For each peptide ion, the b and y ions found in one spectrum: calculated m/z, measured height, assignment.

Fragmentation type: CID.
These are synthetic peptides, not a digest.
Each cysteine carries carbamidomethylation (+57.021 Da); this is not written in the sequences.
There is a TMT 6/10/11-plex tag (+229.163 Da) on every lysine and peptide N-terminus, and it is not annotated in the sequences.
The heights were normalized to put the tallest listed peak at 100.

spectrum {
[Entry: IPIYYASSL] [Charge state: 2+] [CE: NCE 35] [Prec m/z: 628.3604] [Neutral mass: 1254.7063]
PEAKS
219.134 → 20 (y2)
306.166 → 30 (y3)
343.254 → 40 (b1)
377.203 → 20 (y4)
440.307 → 70 (b2)
540.266 → 50 (y5)
703.330 → 30 (y6)
716.454 → 70 (b4)
879.518 → 70 (b5)
913.467 → 60 (y8)
950.555 → 100 (b6)
1037.587 → 70 (b7)
}

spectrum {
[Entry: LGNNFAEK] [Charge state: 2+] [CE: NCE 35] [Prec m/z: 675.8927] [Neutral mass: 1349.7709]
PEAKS
343.254 → 41 (b1)
376.276 → 91 (y1)
400.276 → 19 (b2)
419.237 → 1 (y5 2+)
504.769 → 2 (y7 2+)
505.318 → 37 (y2)
514.319 → 30 (b3)
576.355 → 65 (y3)
628.362 → 45 (b4)
723.424 → 43 (y4)
775.430 → 38 (b5)
837.467 → 32 (y5)
846.467 → 35 (b6)
951.510 → 21 (y6)
975.510 → 77 (b7)
1008.531 → 100 (y7)
}

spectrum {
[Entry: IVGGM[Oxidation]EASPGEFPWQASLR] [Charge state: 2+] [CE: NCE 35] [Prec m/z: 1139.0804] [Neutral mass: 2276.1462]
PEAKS
343.254 → 14 (b1)
442.323 → 23 (b2)
446.272 → 9 (y4)
499.344 → 9 (b3)
556.366 → 9 (b4)
703.401 → 5 (b5)
832.444 → 18 (b6)
857.463 → 55 (y7)
903.481 → 23 (b7)
990.513 → 55 (b8)
1004.531 → 55 (y8)
1190.595 → 9 (y10)
1273.630 → 23 (b11)
1287.648 → 100 (y11)
1374.680 → 36 (y12)
1420.698 → 23 (b12)
1445.717 → 23 (y13)
1574.760 → 9 (y14)
1835.838 → 14 (y17)
1934.906 → 9 (y18)
}

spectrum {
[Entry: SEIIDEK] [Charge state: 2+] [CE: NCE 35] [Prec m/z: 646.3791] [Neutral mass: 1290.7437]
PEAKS
317.202 → 7 (b1)
376.276 → 20 (y1)
446.245 → 33 (b2)
488.282 → 3 (y6 2+)
505.318 → 100 (y2)
559.329 → 26 (b3)
620.345 → 19 (y3)
672.413 → 14 (b4)
733.429 → 22 (y4)
787.440 → 96 (b5)
846.513 → 19 (y5)
916.482 → 13 (b6)
975.556 → 8 (y6)
}

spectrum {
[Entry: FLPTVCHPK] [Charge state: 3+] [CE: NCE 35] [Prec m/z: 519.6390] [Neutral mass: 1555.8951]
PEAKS
237.168 → 2 (y2 2+)
305.697 → 7 (y3 2+)
376.276 → 8 (y1)
377.239 → 4 (b1)
385.713 → 6 (y4 2+)
435.247 → 1 (y5 2+)
473.328 → 100 (y2)
490.323 → 7 (b2)
534.297 → 4 (y7 2+)
542.794 → 16 (b7 2+)
591.321 → 2 (b8 2+)
610.387 → 7 (y3)
688.423 → 7 (b4)
770.418 → 4 (y4)
787.492 → 16 (b5)
947.522 → 23 (b6)
}

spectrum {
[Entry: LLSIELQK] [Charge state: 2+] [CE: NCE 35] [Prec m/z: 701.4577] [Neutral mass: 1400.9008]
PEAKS
343.254 → 89 (b1)
373.734 → 2 (y4 2+)
376.276 → 73 (y1)
456.338 → 75 (b2)
473.792 → 18 (y6 2+)
504.334 → 40 (y2)
543.370 → 54 (b3)
617.418 → 77 (y3)
656.454 → 37 (b4)
746.461 → 66 (y4)
785.497 → 74 (b5)
859.545 → 39 (y5)
898.581 → 31 (b6)
946.577 → 95 (y6)
1026.640 → 42 (b7)
1059.661 → 100 (y7)
}

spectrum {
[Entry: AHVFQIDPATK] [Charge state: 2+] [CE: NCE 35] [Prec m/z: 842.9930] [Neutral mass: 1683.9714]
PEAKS
301.207 → 5 (b1)
376.276 → 15 (y1)
438.266 → 9 (b2)
477.323 → 4 (y2)
537.335 → 15 (b3)
548.361 → 1 (y3)
604.835 → 3 (b9 2+)
645.413 → 100 (y4)
684.403 → 7 (b4)
692.893 → 6 (y10 2+)
760.440 → 12 (y5)
812.462 → 25 (b5)
873.524 → 5 (y6)
925.546 → 9 (b6)
1001.583 → 3 (y7)
1040.573 → 74 (b7)
1137.625 → 1 (b8)
1148.651 → 15 (y8)
1208.662 → 3 (b9)
1247.720 → 3 (y9)
1309.710 → 5 (b10)
1384.779 → 3 (y10)
}